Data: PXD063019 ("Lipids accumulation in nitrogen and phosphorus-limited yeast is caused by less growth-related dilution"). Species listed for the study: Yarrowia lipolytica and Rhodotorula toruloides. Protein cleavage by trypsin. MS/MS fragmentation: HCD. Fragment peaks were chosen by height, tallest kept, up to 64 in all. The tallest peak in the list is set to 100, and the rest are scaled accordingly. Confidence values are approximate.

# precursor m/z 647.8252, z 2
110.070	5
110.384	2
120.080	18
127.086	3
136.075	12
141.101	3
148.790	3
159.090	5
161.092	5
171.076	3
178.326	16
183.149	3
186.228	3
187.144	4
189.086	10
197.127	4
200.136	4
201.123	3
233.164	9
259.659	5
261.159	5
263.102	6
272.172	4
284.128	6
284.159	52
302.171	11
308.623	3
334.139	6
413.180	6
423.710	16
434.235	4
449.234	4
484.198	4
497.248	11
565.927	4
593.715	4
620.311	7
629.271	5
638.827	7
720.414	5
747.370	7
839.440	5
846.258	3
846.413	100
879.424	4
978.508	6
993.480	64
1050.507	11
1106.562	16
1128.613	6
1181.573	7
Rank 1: STIFPEWWTK
Chance of being right: 99%
Elemental formula: C64H87N13O16 | Backbone bonds with an ion: 5 of 9 | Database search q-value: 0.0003 | Order taken from the database: S1-T2, P5-E6, W8-K10
Marked peaks:
110.070	5 ?
110.384	2 ?
120.080	18 F immonium
127.086	3 ?
136.075	12 ?
141.101	3 ?
148.790	3 ?
159.090	5 W immonium
161.092	5 a2
171.076	3 b2-H2O
178.326	16 ?
183.149	3 ?
186.228	3 ?
187.144	4 ?
189.086	10 b2
197.127	4 ?
200.136	4 ?
201.123	3 ?
233.164	9 IF-CO internal
259.659	5 ?
261.159	5 IF internal
263.102	6 ?
272.172	4 ?
284.128	6 ?
284.159	52 b3-H2O
302.171	11 b3
308.623	3 ?
334.139	6 ?
413.180	6 PEW internal
423.710	16 y6^2
434.235	4 y3
449.234	4 b4
484.198	4 ?
497.248	11 y7^2
565.927	4 ?
593.715	4 ?
620.311	7 y4
629.271	5 ?
638.827	7 precursor-H2O^2
720.414	5 ?
747.370	7 ?
839.440	5 ?
846.258	3 ?
846.413	100 y6
879.424	4 ?
978.508	6 ?
993.480	64 y7
1050.507	11 ?
1106.562	16 y8
1128.613	6 ?
1181.573	7 ?